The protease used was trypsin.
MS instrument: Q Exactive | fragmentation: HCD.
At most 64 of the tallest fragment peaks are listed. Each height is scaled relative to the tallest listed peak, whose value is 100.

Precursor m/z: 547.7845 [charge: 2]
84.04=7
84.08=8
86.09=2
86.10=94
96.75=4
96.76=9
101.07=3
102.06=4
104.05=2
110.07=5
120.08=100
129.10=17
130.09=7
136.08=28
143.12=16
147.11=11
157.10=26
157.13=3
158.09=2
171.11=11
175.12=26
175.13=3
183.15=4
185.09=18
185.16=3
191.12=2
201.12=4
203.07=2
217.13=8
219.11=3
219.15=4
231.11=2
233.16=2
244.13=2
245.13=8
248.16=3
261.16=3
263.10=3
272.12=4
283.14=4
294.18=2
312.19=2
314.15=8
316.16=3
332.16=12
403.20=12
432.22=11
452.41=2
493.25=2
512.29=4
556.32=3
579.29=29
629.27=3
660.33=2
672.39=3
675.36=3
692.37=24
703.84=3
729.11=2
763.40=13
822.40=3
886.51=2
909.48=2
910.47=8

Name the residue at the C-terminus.
The residue is arginine (R).

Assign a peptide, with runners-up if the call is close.
- SPFAIFGAER 99%

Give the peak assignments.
{"imm E-H2O": 84.04, "imm L/I": 86.10, "imm E": 102.06, "imm F": 120.08, "a2": 157.10, "y1-NH3": 158.09, "y1": 175.12, "b2": 185.09, "int. FA-CO": 191.12, "int. PF-CO": 217.13, "int. FA": 219.11, "int. IF-CO": 233.16, "int. PF": 245.13, "int. IF": 261.16, "b3-H2O": 314.15, "int. PFA": 316.16, "b3": 332.16, "b4": 403.20, "y4": 432.22, "y5": 579.29, "y6": 692.37, "y7": 763.40, "y8": 910.47}